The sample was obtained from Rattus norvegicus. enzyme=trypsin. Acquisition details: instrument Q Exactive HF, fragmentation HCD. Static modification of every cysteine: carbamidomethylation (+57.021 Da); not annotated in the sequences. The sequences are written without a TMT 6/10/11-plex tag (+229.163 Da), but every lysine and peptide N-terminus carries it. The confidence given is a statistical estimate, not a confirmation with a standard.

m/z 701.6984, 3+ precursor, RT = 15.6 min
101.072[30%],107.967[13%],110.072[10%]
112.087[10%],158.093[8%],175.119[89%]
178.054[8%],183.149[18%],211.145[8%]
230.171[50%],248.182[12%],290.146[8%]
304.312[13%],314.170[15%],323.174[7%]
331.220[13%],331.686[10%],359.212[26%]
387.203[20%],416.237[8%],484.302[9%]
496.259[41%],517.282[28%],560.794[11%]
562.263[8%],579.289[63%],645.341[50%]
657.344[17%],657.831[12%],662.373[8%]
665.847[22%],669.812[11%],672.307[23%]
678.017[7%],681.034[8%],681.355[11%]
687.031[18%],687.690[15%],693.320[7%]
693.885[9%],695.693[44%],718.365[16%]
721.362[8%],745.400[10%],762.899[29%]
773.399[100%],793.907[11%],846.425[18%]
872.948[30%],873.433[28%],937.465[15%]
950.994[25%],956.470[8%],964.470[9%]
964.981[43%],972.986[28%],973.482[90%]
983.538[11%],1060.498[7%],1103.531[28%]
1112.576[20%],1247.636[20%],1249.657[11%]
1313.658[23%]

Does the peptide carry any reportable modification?
No, there is none to report.

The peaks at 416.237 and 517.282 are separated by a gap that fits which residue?
Gap 101.045: threonine (T), residue mass 101.048.

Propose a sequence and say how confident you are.
EGTQQPIEQQRPSGYR
Posterior probability: 0.99

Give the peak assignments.
773.399 → b5
973.482 → y8-H2O
175.119 → y1
579.289 → y5
645.341 → b4
230.171 → tag ion
695.693 → parent-H2O+++
964.981 → b15++
496.259 → y8++
872.948 → y15++
101.072 → immonium Q
762.899 → b11++
1103.531 → y9-NH3
517.282 → b3
359.212 → b1
1313.658 → y11-NH3
665.847 → y11++
1112.576 → b8
846.425 → y7-NH3
183.149 → int PI-CO
657.344 → y11-NH3++
718.365 → y6-NH3
331.220 → a1
983.538 → b7
793.907 → y13++
112.087 → immonium R-NH3
745.400 → a5
211.145 → int PI
416.237 → b2
562.263 → y5-NH3
721.362 → y12-NH3++
290.146 → y5++
158.093 → y1-NH3
956.470 → b15-NH3++

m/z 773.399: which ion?
m/z 773.399 is due to b5, that is, the first 5 residues (EGTQQ), charge 1+.

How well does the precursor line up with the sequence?
The calculated value is m/z 701.6975, and the resulting error is +1.2 ppm.

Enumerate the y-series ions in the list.
y1, y5, y8, y11, y13 and y15.